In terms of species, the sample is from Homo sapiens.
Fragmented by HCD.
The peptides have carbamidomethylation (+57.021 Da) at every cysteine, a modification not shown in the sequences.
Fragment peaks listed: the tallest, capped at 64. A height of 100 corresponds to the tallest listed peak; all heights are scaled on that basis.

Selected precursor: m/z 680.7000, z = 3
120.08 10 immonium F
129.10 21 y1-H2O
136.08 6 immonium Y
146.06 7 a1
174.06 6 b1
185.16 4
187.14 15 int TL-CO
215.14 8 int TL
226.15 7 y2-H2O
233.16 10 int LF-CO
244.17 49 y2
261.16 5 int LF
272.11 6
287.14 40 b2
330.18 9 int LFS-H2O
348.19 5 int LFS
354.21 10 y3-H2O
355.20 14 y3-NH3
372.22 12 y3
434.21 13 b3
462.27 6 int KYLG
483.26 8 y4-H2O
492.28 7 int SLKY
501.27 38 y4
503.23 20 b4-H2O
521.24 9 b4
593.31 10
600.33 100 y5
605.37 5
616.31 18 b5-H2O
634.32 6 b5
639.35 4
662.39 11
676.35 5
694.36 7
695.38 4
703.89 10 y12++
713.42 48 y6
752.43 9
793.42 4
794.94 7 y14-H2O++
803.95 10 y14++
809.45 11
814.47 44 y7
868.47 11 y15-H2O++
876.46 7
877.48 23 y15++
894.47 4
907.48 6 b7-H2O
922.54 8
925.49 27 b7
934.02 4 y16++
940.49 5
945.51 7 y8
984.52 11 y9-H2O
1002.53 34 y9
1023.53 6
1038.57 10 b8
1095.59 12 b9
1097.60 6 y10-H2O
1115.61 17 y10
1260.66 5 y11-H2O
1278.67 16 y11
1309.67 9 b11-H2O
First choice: (ac)-MLFSLKYLGMTLVEQPK
Estimated confidence: 0.99
PTMs: acetylation on the N-terminus
Error: -2.6 ppm
Protein: Low density lipoprotein receptor adapter protein 1 (LDLRAP1, Q5SW96)
Location: 46-62
Neutral mass: 2039.078 Da
Order not shown by the fragments: P16-K17